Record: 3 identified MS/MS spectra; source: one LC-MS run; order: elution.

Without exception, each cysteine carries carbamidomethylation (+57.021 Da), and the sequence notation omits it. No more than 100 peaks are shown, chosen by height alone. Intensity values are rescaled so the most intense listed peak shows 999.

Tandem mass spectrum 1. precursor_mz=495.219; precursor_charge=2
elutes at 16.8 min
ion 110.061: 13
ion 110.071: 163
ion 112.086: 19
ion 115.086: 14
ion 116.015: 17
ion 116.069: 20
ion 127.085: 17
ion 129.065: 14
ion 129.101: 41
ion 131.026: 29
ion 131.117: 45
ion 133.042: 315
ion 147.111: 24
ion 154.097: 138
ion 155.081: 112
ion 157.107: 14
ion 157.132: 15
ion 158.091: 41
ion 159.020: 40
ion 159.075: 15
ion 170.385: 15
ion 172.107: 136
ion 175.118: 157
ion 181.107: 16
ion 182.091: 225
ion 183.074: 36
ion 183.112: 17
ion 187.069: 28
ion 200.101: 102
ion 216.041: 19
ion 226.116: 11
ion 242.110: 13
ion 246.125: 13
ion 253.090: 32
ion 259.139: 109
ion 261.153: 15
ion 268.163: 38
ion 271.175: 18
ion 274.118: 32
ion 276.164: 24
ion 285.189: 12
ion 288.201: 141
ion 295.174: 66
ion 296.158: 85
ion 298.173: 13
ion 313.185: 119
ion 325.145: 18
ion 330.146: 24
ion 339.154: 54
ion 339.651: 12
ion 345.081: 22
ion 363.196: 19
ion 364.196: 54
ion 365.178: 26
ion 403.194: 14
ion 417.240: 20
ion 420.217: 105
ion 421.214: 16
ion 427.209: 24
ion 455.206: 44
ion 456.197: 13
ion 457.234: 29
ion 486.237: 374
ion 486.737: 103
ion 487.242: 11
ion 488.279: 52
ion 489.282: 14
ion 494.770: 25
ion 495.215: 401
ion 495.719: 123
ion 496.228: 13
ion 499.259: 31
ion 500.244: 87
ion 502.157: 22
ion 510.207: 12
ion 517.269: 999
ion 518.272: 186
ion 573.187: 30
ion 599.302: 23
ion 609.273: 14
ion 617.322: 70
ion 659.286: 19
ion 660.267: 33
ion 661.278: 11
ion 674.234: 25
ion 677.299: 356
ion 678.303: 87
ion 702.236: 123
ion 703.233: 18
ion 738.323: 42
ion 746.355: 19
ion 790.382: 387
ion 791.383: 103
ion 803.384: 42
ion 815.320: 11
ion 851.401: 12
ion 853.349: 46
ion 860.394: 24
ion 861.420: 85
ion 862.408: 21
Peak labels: 495.215: p^2; 175.118: y1; 288.201: y2; 702.236: b6; 495.719: p^2 13C; 488.279: y4; 158.091: y1-NH3; 860.394: y7-H2O; 502.157: b4; 417.240: y3; 112.086: immonium R-NH3; 271.175: y2-NH3; 703.233: b6 13C; 157.107: y1-H2O; 489.282: y4 13C; 815.320: b7
Top candidate: (pyro)-QQM(ox)DAELR
How sure: strong, 90%
Not ruled out: none
Intensity explained: 17%
Measured neutral mass: 988.423 Da

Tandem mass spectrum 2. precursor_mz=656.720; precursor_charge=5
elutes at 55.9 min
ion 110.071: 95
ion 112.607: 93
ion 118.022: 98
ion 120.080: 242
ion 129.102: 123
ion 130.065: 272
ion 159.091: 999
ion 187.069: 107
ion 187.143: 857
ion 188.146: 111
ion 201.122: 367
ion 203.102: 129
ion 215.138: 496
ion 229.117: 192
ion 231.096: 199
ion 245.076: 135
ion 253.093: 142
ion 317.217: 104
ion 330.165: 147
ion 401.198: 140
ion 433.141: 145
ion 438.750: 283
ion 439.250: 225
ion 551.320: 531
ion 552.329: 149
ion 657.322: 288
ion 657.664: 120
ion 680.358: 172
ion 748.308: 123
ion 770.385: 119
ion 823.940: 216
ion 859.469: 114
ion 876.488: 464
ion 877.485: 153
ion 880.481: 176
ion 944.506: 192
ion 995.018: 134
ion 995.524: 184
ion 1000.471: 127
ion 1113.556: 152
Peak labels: 159.091: immonium W; 187.143: a2; 551.320: y5; 215.138: b2; 876.488: y8; 201.122: int(ID-CO); 438.750: y8^2; 439.250: int(LPVE); 231.096: int(TE); 229.117: int(ID); 944.506: y17^2; 995.524: y18^2 13C; 680.358: y6; 877.485: y8 13C; 552.329: y5 13C; 330.165: b3; 401.198: b4; 245.076: int(ED); 995.018: y18^2; 203.102: int(TE-CO); 748.308: b7; 129.102: y1-H2O; 859.469: y8-NH3; 188.146: a2 13C; 187.069: int(DA); 317.217: y3; 110.071: immonium H
Top candidate: TIDAMDTWEDLTELGYHLADLPVEPHLGK
How sure: strong, 90%
Not ruled out: none
Intensity explained: 76%
Measured neutral mass: 3278.564 Da

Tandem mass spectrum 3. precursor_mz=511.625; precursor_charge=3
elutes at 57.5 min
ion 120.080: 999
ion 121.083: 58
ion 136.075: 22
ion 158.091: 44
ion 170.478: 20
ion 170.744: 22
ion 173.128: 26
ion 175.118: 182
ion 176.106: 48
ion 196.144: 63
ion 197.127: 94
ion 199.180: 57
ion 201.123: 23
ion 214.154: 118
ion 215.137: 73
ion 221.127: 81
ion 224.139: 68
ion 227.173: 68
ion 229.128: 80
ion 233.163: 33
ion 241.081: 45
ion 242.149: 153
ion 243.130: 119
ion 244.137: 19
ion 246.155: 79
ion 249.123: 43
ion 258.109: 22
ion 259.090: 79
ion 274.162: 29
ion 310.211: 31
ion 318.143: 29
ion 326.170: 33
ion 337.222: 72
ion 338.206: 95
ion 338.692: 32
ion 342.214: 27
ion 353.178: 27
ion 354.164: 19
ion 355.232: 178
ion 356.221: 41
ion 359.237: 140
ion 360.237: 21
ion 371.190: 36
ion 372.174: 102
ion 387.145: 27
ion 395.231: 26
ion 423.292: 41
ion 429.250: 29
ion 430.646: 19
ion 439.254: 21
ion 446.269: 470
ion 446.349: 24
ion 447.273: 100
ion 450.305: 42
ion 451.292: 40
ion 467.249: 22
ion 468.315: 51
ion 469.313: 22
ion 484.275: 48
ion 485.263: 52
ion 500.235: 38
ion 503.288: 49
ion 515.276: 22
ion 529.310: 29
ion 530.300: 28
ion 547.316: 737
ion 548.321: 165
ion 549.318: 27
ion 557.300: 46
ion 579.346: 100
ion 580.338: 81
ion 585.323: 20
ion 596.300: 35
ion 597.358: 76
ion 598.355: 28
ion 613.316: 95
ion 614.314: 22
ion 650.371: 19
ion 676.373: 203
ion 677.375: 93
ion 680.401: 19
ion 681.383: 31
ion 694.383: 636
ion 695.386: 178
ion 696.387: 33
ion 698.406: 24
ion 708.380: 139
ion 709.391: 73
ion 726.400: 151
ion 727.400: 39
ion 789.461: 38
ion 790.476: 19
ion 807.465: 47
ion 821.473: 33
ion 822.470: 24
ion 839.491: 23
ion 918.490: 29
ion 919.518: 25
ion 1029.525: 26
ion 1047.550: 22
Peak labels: 120.080: immonium F; 547.316: y5; 694.383: y6; 446.269: y4; 676.373: y6-H2O; 175.118: y1; 695.386: y6 13C; 355.232: b3; 548.321: y5 13C; 242.149: b2; 726.400: b6; 359.237: y3; 214.154: a2; 372.174: int(LEE); 447.273: y4 13C; 579.346: b5-H2O; 338.206: b3-NH3; 677.375: y6-H2O 13C; 221.127: int(FT-CO); 229.128: y2-NH3; 259.090: int(EE); 246.155: y2; 597.358: b5; 337.222: b3-H2O; 227.173: int(LI); 224.139: b2-H2O; 121.083: immonium F 13C; 199.180: int(LI-CO); 468.315: b4; 807.465: y7; 241.081: int(EE-H2O); 158.091: y1-NH3; 249.123: int(FT); 450.305: b4-H2O; 451.292: b4-NH3; 727.400: b6 13C; 789.461: y7-H2O; 696.387: y6 13C2; 821.473: b7-H2O; 338.692: y6-H2O^2; 918.490: y8-H2O; 529.310: y5-H2O; 274.162: y5^2; 598.355: b5 13C; 342.214: y3-NH3; 395.231: y7-H2O^2; 173.128: int(SL-CO); 822.470: b7-H2O 13C; 698.406: a6; 201.123: int(SL); 1047.550: y9-H2O; 469.313: b4 13C; 360.237: y3 13C; 354.164: int(LEE-H2O)
Top candidate: QLILEEIFTSLAR
How sure: very strong, 99%
Not ruled out: none
Intensity explained: 77%
Measured neutral mass: 1531.853 Da

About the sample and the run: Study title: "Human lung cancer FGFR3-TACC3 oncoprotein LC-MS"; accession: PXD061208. Taxonomy: Homo sapiens. The study looks for interaction partners that may mediate oncogenesis driven by the FGFR3-TACC3 fusion in lung cancer. FLAG immunoprecipitates from A549 cells expressing FGFR3 or one of two FGFR3-TACC3 fusion variants (FTS, FTL) were analysed by label-free quantitative proteomics. Recorded for this sample: strain: A549; material: cell lysate immunoprecipitate; extract: anti-FLAG immunoprecipitation. Protease used: trypsin. Acquisition: HCD on Orbitrap Exploris 480.